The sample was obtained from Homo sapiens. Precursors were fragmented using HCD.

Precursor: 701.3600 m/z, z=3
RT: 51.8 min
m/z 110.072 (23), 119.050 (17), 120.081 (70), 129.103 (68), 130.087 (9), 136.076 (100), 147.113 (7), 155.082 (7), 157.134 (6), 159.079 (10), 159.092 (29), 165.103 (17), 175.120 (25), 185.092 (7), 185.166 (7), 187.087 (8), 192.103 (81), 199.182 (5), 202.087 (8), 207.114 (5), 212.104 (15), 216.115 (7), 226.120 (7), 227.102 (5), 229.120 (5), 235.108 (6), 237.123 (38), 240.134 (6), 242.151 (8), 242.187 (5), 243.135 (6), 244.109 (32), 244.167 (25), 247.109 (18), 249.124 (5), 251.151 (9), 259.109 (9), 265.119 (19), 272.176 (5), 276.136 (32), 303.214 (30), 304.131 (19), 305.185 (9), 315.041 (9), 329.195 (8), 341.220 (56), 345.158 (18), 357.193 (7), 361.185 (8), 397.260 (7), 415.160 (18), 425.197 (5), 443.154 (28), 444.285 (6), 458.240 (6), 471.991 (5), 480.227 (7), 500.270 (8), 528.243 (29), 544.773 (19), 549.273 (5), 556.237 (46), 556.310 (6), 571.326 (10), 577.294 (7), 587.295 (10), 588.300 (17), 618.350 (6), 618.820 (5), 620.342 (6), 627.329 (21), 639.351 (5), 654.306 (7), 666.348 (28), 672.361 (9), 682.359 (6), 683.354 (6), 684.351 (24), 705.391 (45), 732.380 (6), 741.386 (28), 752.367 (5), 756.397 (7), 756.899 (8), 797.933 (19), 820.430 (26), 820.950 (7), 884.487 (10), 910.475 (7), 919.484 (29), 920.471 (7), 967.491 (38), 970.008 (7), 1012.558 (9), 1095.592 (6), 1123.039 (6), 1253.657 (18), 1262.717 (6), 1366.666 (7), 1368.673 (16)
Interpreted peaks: 147.11 y1 +K | 303.21 y2 +R | 618.35 y5 +SLD | 705.39 y6 +S | 820.43 y7 +D | 967.49 y8 +F | 1095.59 y9 +K | 1253.66 y11 +GT | 627.33 y11++ | 1368.67 y12 +D | 741.39 y13++ +L | 797.93 y14++ +L | 919.48 y16++ +GW | 970.01 y17++ +T | 265.12 b2 +YT | 129.10 y1-H2O | 130.09 y1-NH3 | 618.82 y11-NH3++ | 732.38 y13-H2O++ | 910.48 y16-H2O++ | 247.11 b2-H2O | 304.13 b3-H2O | 237.12 a2 | 345.16 int TGW | 357.19 int GWL | 458.24 int TGWL | 120.08 Imm-F | 136.08 Imm-Y | 159.09 Imm-W
Call: YTGWLLDGTKFDSSLDRK
Certainty: firm, 99%
Close rivals: none found
Mods: none | Theoretical neutral mass: 2101.0480 Da | Error: +4.8 ppm | From protein: Peptidyl-prolyl cis-trans isomerase FKBP4 (FKBP4, Q02790) | Species: Homo sapiens